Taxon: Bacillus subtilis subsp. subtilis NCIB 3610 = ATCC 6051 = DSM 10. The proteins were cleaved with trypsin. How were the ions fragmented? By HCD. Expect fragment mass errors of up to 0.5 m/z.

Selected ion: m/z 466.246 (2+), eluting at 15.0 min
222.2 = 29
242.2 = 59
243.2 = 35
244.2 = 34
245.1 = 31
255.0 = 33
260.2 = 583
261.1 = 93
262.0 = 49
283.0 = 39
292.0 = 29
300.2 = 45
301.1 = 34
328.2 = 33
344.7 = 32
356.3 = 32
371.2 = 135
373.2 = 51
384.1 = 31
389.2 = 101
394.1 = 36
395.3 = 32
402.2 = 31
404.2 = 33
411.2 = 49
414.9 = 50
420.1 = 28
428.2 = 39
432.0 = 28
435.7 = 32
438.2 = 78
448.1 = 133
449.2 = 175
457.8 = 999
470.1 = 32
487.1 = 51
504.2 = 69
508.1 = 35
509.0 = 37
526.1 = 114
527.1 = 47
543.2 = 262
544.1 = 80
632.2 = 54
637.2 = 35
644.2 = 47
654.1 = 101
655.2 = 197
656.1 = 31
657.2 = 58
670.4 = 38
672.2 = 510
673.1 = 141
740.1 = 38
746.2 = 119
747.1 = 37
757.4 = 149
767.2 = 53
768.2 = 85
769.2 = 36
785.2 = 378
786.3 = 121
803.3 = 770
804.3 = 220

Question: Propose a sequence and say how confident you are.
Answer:
- KGNQDEIK: 99%

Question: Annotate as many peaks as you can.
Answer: 803.3 = y7; 260.2 = y2; 672.2 = b6; 785.2 = b7; 543.2 = b5; 804.3 = y7 13C; 655.2 = b6-NH3; 673.1 = b6 13C; 371.2 = y3-H2O; 746.2 = y6; 526.1 = b5-NH3; 654.1 = b6-H2O; 389.2 = y3; 768.2 = b7-NH3; 544.1 = b5 13C; 504.2 = y4; 632.2 = y5; 411.2 = b4-NH3; 527.1 = b5-NH3 13C; 300.2 = b3; 283.0 = b3-NH3; 428.2 = b4; 747.1 = y6 13C; 769.2 = b7-NH3 13C; 656.1 = b6-NH3 13C